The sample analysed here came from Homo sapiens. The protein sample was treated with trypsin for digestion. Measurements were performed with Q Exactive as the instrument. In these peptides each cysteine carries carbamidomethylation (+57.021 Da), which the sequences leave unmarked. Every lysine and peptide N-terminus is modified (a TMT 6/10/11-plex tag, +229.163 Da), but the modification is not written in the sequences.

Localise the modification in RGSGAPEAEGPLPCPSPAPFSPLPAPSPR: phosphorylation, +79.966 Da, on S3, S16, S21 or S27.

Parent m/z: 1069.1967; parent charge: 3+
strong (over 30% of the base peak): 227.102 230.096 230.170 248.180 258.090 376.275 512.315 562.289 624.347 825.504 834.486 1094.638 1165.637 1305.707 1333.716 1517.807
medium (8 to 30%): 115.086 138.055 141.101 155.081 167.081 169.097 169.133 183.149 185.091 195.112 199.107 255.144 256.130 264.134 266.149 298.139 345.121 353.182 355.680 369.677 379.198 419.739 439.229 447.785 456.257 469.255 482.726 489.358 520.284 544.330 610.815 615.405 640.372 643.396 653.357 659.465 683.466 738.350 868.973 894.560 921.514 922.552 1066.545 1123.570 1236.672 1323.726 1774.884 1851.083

The modification must be on S3, not on S16, to fit b7²⁺ at 482.726, b5 at 738.350 and y15 at 1517.807. S3 accounts for b7²⁺ at 482.726, y11 at 1165.637 and y15 at 1517.807, which S21 cannot do. Fits S3, not S27: y8 at 834.486, y11 at 1165.637 and y15 at 1517.807. S3 is the modified position, so the peptide reads RGS[Phospho]GAPEAEGPLPCPSPAPFSPLPAPSPR.

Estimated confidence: 99%
Fragment matches: [(230.170, "whole tag"), (1165.637, "y11"), (1333.716, "y13"), (1517.807, "y15"), (834.486, "y8"), (512.315, "b3-H3PO4"), (562.289, "b10-H3PO4²⁺"), (624.347, "y6"), (482.726, "b7²⁺"), (610.815, "b11-H3PO4²⁺"), (353.182, "int PSPA"), (456.257, "y4"), (1066.545, "b9-H3PO4"), (738.350, "b5"), (1236.672, "y12"), (255.144, "y2-NH3"), (298.139, "int APE"), (345.121, "int CPS"), (266.149, "int PAP"), (921.514, "y9"), (256.130, "int SPA"), (1123.570, "b10-H3PO4"), (640.372, "b5-H3PO4"), (469.255, "b8-H3PO4²⁺"), (369.677, "b5²⁺"), (1774.884, "y17"), (439.229, "y4-NH3")]